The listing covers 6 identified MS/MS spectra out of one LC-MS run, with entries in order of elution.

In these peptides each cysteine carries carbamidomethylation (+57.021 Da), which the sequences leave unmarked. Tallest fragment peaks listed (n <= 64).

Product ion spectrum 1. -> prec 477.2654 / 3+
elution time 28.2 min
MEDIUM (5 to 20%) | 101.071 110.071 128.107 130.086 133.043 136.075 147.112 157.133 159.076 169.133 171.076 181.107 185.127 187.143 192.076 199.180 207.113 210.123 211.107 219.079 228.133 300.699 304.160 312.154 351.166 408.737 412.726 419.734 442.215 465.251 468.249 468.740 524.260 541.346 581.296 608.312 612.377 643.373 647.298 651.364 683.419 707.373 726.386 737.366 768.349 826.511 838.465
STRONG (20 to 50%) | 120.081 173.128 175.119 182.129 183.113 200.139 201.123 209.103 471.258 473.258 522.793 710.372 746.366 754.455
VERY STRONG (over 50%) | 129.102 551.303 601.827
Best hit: QVTGVETDRGVIR
Est. probability: 99%
PTMs: none | Formula: C59H104N20O21 | Precursor error: +4.1 ppm | Cleavages seen: 8 of 12 | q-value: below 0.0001
Identified fragments:
101.071,a1
175.119,y1
200.139,a2
210.123,b2-H2O
211.107,b2-NH3
228.133,b2
300.699,y5(2+)
312.154,b3-NH3
408.737,y7(2+)
468.249,b5-NH3
471.258,parent-H2O(3+)
473.258,y8(2+)
522.793,y9(2+)
551.303,y10(2+)
601.827,y11(2+)
651.364,y12(2+)

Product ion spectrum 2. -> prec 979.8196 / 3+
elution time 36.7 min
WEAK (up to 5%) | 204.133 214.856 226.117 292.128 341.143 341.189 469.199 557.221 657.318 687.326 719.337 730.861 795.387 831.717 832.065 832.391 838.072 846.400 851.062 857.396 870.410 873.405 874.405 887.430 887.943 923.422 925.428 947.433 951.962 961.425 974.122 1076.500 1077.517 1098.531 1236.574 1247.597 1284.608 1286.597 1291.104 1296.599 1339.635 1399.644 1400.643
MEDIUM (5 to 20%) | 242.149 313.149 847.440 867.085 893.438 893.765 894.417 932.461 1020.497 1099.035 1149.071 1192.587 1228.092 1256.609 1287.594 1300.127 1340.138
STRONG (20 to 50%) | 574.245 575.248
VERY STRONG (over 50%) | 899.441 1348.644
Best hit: AAVPSGASTGVHEALELRDNDKSQYHGK
Est. probability: 99%
PTMs: none | Formula: C124H197N39O44 | Precursor error: -0.2 ppm | Cleavages seen: 18 of 27 | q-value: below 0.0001
Identified fragments:
204.133,y2
242.149,b3
313.149,internal PSGA
341.189,y3
719.337,y6
730.861,y12(2+)
795.387,y13(2+)
847.440,y7
887.430,y15(2+)
932.461,y26(3+)
951.962,y16(2+)
974.122,parent-NH3(3+)
1020.497,y17(2+)
1076.500,y9
1098.531,y19(2+)
1099.035,y19(2+) 13C
1149.071,y20(2+)
1192.587,y21(2+)
1228.092,y22(2+)
1247.597,y23-H2O(2+)
1256.609,y23(2+)
1291.104,y24-H2O(2+)
1300.127,y24(2+)
1339.635,y25-H2O(2+)
1340.138,y25-NH3(2+)
1348.644,y25(2+)

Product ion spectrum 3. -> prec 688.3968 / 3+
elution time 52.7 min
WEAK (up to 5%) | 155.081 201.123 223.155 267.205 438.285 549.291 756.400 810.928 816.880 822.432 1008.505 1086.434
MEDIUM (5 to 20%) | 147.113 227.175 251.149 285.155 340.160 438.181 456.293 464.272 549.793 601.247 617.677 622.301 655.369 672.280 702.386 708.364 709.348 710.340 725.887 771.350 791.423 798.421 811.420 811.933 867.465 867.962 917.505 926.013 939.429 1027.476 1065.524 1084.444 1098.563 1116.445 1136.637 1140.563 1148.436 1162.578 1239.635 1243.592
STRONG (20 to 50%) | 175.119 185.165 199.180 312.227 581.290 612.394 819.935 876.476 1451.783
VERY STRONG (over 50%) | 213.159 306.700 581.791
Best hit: VLVLGATNRPDSLDPALRR
Est. probability: 90%
PTMs: none | Formula: C89H155N29O27 | Precursor error: +1.9 ppm | Cleavages seen: 8 of 18 | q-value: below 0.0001
Identified fragments:
175.119,y1
185.165,a2
201.123,internal SL
213.159,b2
306.700,y5(2+)
312.227,b3
438.285,internal PALR
464.272,y8(2+)
612.394,y5
617.677,y17(3+)
655.369,y18(3+)
791.423,y14(2+)
810.928,y15-H2O(2+)
811.420,y15-NH3(2+)
819.935,y15(2+)
867.465,y16-H2O(2+)
867.962,y16-NH3(2+)
876.476,y16(2+)
917.505,y17-NH3(2+)
926.013,y17(2+)
1136.637,b11
1451.783,b14
Looks chimeric with: LIDDM[+15.9949]VAYCMK (2+), giving y1 147.113, b2 227.175, y3 438.181, y4 601.247, y5 672.280, y6 771.350, y9 1148.436

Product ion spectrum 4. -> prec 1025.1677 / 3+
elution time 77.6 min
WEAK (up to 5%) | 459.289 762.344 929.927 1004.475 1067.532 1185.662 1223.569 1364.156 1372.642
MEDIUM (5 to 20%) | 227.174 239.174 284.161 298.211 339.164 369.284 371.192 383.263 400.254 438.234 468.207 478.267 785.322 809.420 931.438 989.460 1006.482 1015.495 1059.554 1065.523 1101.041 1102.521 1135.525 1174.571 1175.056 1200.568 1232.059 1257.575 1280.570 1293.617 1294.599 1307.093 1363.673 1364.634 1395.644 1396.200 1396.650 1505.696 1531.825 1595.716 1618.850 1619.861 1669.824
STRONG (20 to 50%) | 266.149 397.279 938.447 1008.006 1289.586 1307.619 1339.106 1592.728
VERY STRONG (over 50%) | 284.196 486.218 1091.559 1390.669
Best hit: VAILVDDM[+15.9949]ADTCGTICHAADKLVEAGALK
Est. probability: 90%
PTMs: oxidation on M8 | Formula: C129H217N35O45S3 | Precursor error: -3.8 ppm | Cleavages seen: 10 of 28 | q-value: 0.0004
Identified fragments:
284.196,b3
298.211,internal AIL
369.284,a4
397.279,b4
459.289,y5
1008.006,y19(2+)
1065.523,y20(2+)
1101.041,y21(2+)
1174.571,y22(2+)
1185.662,y12
1223.569,y23-NH3(2+)
1232.059,y23(2+)
1257.575,y24-CH4SO(2+)
1280.570,y24-H2O(2+)
1289.586,y24(2+)
1339.106,y25(2+)
1395.644,y26(2+)
Looks chimeric with: ATPSVSDPSDPNASLMSLMK (2+), giving y4 478.267, y7 809.420, y10 1091.559, y12 1293.617, y13 1390.669, y14 1505.696, y15 1592.728

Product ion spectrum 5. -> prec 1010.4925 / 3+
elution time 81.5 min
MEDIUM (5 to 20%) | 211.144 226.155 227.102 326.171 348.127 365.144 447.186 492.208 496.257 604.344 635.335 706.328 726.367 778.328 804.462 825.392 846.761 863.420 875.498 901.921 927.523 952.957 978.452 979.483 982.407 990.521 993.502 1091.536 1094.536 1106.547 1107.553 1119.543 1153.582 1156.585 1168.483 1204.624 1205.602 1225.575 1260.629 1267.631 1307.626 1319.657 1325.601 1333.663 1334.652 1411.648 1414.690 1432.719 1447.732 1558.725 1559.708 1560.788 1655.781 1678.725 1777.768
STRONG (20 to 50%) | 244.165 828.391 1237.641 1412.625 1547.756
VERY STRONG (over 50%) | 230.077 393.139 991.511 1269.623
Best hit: DNYVPEVSALEHDIIEVDPETKEM[+15.9949]LK
Est. probability: 90%
PTMs: oxidation on M24 | Formula: C132H209N31O48S | Precursor error: -1.0 ppm | Cleavages seen: 9 of 25 | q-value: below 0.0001
Identified fragments:
227.102,internal PE
230.077,b2
326.171,internal VPE
365.144,a3
393.139,b3
492.208,b4
496.257,y8(2+)
991.511,y8
1106.547,y9
1156.585,y20(2+)
1205.602,y10
1237.641,y22-CH4SO(2+)
1260.629,y22-H2O(2+)
1269.623,y22(2+)
1334.652,y11
1447.732,y12
Looks chimeric with: MSFPFWMDTKDYEVPK (2+), giving y2 244.165, y5 635.335, y9 1094.536, y10 1225.575, y11 1411.648, y12 1558.725, y13 1655.781

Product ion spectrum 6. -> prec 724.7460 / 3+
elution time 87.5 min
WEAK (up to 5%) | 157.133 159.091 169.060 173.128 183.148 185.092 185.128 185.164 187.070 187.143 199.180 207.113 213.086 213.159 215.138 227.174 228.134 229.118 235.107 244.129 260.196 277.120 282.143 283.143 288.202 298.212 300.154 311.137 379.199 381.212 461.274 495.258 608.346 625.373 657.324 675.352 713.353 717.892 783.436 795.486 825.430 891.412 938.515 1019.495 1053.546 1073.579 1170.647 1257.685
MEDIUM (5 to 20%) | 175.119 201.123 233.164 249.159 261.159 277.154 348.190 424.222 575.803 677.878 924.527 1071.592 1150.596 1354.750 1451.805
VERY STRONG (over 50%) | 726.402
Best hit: LFYLALPPSVFEAVTVHIR
Est. probability: 99%
PTMs: none | Formula: C106H162N24O25 | Precursor error: +0.9 ppm | Cleavages seen: 13 of 18 | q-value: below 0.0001
Identified fragments:
157.133,internal LA-CO
173.128,internal VT-CO
175.119,y1
185.092,internal PS
185.128,internal LA
201.123,internal VT
233.164,a2
249.159,internal YL-CO
261.159,b2
277.120,internal FE
277.154,internal YL
282.143,internal PPS
283.143,internal FY-CO
288.202,y2
298.212,internal LAL
311.137,internal FY
348.190,internal YLA
381.212,internal PPSV
424.222,b3
461.274,internal YLAL
495.258,internal FYLA
608.346,b5
625.373,y5
657.324,internal PPSVFE
677.878,y12(2+)
717.892,y13-NH3(2+)
726.402,y13(2+)
795.486,y7
924.527,y8
1071.592,y9
1170.647,y10
1257.685,y11
1354.750,y12
1451.805,y13
Looks chimeric with: EGLPDLSSYLDKL (2+), giving b2 187.070, y2 260.196, b3 300.154, y7 825.430, y8 938.515, y9 1053.546, y10 1150.596

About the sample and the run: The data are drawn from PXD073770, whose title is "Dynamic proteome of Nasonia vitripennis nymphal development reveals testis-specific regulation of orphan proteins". Sampled organism(s): Nasonia vitripennis. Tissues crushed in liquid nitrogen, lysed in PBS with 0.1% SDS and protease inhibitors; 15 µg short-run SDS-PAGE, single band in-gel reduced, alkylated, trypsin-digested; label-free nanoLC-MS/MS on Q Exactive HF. Proteolysis: trypsin. Mass spectrometer used: Q Exactive HF.